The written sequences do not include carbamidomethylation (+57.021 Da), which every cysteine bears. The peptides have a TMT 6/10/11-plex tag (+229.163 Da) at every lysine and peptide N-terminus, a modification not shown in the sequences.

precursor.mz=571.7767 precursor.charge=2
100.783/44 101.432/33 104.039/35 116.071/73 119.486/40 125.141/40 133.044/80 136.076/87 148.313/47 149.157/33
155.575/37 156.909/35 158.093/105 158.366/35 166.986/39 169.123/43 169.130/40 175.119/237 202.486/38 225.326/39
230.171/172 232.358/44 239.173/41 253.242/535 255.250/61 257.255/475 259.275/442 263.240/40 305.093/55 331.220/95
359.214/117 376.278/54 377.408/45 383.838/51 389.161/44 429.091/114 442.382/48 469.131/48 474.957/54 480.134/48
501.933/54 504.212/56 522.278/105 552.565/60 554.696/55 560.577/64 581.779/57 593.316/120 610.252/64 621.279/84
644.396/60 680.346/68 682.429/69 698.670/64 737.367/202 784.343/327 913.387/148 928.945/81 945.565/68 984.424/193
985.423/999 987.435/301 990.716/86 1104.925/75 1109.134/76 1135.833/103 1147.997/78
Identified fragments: 175.119: y1 +R, 621.279: y6, 784.343: y7 +Y, 359.214: b1 +E, 522.278: b2 +Y, 593.316: b3 +A, 680.346: b4 +S, 737.367: b5 +G, 158.093: y1-NH3, 389.161: y3-NH3, 331.220: a1, 305.093: SGC internal, 133.044: immonium C(cam), 136.076: immonium Y, 230.171: intact tag
Suggested sequence: EYASGCAR (confident)
Monoisotopic mass: 1141.5389 Da
Bond coverage: 6 of 7
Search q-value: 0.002
From protein: Cilia- and flagella-associated protein 61 N-terminal domain-containing protein (MGAL_10B091724, A0A8B6H434)
Residues whose order the peaks leave open: C6-A7

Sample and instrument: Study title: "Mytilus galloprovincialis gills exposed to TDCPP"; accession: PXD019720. Taxonomy: Mytilus galloprovincialis. Experimental condition: run type: fraction series; material: gills; mixed conditions: control, solvent control (acetone) and TDCPP 10 µg/L at 7 and 28 days; extract: high pH reversed-phase peptide fraction; fraction: fraction 2. Enzyme used for proteolysis: trypsin. Spectra were acquired on LTQ Orbitrap Elite.